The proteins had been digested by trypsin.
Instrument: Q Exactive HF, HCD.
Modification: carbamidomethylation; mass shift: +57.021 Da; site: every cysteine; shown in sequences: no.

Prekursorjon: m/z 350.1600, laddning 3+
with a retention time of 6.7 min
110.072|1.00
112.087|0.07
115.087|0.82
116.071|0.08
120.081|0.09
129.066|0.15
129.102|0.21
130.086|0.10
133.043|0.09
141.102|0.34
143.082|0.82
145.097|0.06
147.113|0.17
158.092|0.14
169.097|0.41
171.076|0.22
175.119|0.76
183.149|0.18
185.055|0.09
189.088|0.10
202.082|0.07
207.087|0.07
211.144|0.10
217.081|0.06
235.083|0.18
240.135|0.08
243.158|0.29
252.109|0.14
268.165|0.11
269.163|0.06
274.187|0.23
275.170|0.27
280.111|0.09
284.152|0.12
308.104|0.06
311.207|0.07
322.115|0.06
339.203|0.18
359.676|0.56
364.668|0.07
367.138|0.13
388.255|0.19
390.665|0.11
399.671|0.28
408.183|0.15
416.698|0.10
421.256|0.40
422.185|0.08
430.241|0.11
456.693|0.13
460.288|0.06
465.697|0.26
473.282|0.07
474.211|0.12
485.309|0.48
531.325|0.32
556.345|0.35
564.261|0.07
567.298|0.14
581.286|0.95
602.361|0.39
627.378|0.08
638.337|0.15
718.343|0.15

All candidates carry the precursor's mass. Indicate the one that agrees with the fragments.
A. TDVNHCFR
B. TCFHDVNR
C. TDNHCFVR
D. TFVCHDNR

Answer: C, TDNHCFVR. Matching b and y ions: 4 for A, 2 for B, 9 for C and 2 for D.

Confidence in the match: firm, 99%
Assigned peaks: immonium H 110.072; y4 581.286; y1 175.119; y5^2 359.676; y3 421.256; y7-NH3^2 465.697; y2 274.187; y5 718.343; y6-NH3^2 408.183; y1-NH3 158.092; internal DNH 367.138; y7^2 474.211; a2 189.088; y6^2 416.698; immonium C(cam) 133.043; immonium F 120.081; y4-NH3 564.261; immonium R-NH3 112.087; b2 217.081